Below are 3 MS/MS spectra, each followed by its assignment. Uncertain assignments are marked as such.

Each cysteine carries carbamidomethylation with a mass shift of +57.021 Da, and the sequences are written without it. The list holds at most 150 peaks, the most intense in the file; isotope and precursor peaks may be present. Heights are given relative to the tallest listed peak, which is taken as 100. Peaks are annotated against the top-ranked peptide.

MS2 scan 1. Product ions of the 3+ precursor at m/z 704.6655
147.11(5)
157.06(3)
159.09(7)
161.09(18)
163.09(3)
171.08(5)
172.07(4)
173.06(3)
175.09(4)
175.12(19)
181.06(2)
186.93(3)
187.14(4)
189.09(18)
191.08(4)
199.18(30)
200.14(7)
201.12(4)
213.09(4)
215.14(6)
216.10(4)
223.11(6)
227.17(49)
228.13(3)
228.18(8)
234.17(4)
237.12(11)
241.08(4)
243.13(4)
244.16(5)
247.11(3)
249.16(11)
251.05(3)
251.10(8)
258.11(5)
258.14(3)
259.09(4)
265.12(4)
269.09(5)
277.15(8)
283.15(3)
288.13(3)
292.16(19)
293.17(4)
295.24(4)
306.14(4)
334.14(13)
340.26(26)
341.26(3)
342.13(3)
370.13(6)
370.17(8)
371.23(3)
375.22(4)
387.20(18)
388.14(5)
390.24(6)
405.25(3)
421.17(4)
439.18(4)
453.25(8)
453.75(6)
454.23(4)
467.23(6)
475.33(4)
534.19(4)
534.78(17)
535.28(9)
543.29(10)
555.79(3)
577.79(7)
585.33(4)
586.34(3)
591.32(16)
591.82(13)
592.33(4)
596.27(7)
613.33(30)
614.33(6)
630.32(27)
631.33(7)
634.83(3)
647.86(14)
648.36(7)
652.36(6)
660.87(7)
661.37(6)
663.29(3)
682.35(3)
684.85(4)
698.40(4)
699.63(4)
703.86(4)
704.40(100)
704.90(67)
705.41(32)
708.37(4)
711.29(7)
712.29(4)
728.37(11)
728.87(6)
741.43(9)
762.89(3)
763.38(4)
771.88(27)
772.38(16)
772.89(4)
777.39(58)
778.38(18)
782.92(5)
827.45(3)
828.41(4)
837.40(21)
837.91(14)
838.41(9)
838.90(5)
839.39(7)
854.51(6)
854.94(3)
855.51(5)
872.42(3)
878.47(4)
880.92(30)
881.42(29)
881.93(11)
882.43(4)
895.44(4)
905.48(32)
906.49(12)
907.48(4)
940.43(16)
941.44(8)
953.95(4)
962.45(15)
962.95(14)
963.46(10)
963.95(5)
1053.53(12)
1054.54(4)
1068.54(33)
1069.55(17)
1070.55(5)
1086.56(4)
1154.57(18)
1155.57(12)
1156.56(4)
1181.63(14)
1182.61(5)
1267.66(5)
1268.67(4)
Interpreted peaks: no assignments
Best hit: unknown
Observed mass: 2110.975 Da

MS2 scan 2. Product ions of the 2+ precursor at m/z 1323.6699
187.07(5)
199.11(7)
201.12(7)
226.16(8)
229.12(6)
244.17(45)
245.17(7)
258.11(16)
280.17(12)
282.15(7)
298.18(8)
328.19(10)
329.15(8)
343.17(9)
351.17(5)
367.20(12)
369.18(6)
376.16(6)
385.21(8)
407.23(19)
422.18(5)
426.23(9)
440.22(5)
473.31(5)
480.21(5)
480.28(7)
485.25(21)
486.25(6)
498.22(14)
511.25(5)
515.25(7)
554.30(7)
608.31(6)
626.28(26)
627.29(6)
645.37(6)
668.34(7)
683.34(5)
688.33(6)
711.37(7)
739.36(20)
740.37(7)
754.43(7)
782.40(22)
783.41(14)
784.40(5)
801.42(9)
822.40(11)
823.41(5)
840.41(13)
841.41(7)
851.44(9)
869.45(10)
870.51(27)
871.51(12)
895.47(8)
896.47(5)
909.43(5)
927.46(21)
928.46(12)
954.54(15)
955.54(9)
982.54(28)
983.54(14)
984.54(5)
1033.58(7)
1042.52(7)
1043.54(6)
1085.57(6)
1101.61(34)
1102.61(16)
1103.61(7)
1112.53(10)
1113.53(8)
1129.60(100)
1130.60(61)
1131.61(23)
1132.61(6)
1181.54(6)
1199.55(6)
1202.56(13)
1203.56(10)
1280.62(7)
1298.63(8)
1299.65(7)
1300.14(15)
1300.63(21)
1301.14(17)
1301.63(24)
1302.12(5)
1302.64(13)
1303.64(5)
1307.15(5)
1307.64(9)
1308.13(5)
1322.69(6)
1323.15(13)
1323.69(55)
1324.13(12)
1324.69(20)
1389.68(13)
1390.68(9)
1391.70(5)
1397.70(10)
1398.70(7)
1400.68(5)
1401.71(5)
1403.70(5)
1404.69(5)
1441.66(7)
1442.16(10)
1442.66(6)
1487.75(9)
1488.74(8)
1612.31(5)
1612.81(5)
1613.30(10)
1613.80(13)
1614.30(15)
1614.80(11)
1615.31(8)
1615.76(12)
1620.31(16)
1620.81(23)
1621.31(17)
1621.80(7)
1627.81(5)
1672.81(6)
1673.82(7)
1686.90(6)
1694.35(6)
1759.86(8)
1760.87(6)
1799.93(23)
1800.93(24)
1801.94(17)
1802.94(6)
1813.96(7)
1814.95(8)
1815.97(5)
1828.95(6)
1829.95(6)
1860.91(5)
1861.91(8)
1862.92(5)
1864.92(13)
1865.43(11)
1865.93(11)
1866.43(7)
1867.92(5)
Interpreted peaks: no assignments
Best hit: no confident match
Observed mass: 2645.325 Da

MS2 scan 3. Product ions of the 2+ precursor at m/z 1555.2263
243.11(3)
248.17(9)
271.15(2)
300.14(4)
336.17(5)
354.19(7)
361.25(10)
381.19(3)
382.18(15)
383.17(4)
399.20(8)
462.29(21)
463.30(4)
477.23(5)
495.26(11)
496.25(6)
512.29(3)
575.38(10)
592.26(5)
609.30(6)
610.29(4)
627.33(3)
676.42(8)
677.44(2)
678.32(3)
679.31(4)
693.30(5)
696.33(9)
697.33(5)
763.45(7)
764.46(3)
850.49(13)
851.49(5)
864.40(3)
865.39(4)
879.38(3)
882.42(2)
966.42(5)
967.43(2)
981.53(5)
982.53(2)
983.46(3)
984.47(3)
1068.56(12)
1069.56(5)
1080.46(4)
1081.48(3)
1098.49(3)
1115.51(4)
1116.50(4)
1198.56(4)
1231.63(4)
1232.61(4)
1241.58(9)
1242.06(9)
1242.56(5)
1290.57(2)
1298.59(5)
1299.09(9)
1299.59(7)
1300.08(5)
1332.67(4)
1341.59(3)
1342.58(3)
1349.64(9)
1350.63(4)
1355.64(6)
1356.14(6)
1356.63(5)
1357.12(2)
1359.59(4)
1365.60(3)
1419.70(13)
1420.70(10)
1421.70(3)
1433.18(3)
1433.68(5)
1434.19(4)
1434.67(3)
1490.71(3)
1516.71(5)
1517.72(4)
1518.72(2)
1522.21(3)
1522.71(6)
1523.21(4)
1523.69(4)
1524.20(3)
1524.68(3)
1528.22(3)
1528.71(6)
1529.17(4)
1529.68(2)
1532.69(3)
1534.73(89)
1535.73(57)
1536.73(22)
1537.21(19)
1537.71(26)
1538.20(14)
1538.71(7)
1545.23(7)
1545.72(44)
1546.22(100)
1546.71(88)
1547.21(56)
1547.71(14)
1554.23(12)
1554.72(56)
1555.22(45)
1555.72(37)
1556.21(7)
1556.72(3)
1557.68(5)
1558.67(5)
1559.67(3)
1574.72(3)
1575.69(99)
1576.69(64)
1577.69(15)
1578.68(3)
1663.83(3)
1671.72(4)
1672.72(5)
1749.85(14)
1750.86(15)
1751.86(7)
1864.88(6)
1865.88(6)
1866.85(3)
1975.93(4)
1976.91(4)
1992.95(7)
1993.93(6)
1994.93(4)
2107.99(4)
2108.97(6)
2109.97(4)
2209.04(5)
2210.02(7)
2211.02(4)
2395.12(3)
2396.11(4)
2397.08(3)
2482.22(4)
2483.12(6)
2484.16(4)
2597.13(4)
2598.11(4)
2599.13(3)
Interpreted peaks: no assignments
Best hit: unidentified
Observed mass: 3108.438 Da

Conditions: The sample under study is from Homo sapiens. Measured on Q Exactive. MS2 resolution: low (0.5 m/z tolerance).